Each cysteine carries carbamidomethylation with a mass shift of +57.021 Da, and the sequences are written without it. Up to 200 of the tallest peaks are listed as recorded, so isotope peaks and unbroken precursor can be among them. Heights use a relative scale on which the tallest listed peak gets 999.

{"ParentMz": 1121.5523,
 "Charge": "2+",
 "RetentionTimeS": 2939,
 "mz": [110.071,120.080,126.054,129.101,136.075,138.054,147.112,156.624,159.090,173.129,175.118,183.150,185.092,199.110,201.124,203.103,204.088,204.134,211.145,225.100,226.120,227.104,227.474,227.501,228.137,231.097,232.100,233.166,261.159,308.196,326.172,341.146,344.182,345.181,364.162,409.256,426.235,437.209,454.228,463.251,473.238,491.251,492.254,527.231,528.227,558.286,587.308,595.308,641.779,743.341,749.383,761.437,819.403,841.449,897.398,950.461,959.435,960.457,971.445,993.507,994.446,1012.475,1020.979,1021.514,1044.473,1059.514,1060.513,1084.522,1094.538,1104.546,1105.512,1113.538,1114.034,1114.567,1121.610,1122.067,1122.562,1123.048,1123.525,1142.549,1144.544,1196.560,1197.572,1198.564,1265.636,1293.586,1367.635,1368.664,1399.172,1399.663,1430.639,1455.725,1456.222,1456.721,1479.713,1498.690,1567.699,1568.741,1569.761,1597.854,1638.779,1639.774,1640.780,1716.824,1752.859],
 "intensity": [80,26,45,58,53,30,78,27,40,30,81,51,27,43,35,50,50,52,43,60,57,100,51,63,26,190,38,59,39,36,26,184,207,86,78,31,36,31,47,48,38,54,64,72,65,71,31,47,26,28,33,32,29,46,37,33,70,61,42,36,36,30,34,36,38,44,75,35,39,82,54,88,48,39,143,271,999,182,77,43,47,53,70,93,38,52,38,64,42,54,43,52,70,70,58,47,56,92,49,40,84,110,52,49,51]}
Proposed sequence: TELFIAAEGIHTGQ[+0.9840]FVYCGK (high)
Mods: deamidation on Q14 | Elemental formula: C102H152N24O31S | Calculated monoisotopic mass: 2241.0776 Da | Backbone bonds with an ion: 11 of 19 | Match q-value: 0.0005 | Protein: Large ribosomal subunit protein uL2 (RPL8, Q3T0S6) | Organism: Bos taurus | Order not fixed by the main ion series: T1-E2, A7-E8, G9-T12, G13-V16
Peaks accounted for:
b3 344.182
b2 231.097
y15 isotope 1639.774
y15 1638.779
imm. H 110.071
y3 364.162
y1 147.112
y4 527.231
y8 959.435
y1-H2O 129.101
y14 1567.699
b4 491.251
imm. Y 136.075
y2 204.134
y15 2nd isotope 1640.780
y11-NH3 1293.586
a2 203.103
a4 463.251
y12 1367.635
b12-H2O 1265.636
b2 isotope 232.100
b4-H2O 473.238
b3-H2O 326.172
imm. F 120.080

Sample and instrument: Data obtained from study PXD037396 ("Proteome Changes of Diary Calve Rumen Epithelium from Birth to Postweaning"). Organism: Bos taurus. Conditions of this sample: strain: Holstein; material: rumen epithelium. Digestion: trypsin. Measured on Q Exactive HF (HCD).